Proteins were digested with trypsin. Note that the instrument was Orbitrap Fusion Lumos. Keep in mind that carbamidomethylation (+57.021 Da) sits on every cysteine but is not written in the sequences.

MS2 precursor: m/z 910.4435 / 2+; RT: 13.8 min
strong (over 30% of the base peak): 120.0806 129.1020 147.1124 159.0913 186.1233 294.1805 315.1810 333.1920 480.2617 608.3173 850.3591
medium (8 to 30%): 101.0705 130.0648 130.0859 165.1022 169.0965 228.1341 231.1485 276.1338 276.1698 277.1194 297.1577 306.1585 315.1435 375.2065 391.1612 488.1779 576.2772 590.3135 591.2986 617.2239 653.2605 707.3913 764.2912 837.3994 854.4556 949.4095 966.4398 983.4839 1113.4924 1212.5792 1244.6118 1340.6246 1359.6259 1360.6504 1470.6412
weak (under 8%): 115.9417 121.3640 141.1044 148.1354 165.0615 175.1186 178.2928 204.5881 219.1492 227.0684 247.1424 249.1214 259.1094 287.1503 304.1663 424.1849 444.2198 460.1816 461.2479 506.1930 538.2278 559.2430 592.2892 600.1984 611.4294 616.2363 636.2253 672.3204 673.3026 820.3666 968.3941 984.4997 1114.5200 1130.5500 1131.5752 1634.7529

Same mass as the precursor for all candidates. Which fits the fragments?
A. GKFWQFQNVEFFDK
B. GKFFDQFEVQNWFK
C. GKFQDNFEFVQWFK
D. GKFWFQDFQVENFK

Choice C, GKFQDNFEFVQWFK. Matching b and y ions: 5 for A, 8 for B, 20 for C and 6 for D.

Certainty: firm, 99%
Peak labels:
129.1020 → y1-H2O
120.0806 → imm F
480.2617 → y3
186.1233 → b2
294.1805 → y2
159.0913 → imm W
333.1920 → b3
147.1124 → y1
608.3173 → y4
315.1810 → b3-H2O
591.2986 → y4-NH3
707.3913 → y5
983.4839 → y7
276.1338 → internal FQ
130.0859 → y1-NH3
854.4556 → y6
1244.6118 → y9
1359.6259 → y10
391.1612 → internal FQD
949.4095 → b8-NH3
277.1194 → internal FE
1340.6246 → b11
1113.4924 → b9
837.3994 → b7
169.0965 → b2-NH3
315.1435 → internal QW
276.1698 → y2-H2O
101.0705 → imm Q
576.2772 → b5
1212.5792 → b10
228.1341 → internal VQ
966.4398 → b8
1470.6412 → y11-NH3
461.2479 → b4
1130.5500 → y8
1634.7529 → y12
673.3026 → b6-NH3
424.1849 → internal FEF
444.2198 → b4-NH3
259.1094 → internal FE-H2O
287.1503 → internal QW-CO
672.3204 → b6-H2O
820.3666 → b7-NH3
538.2278 → internal NFEF
559.2430 → b5-NH3
219.1492 → internal FV-CO
247.1424 → internal FV
249.1214 → internal FE-CO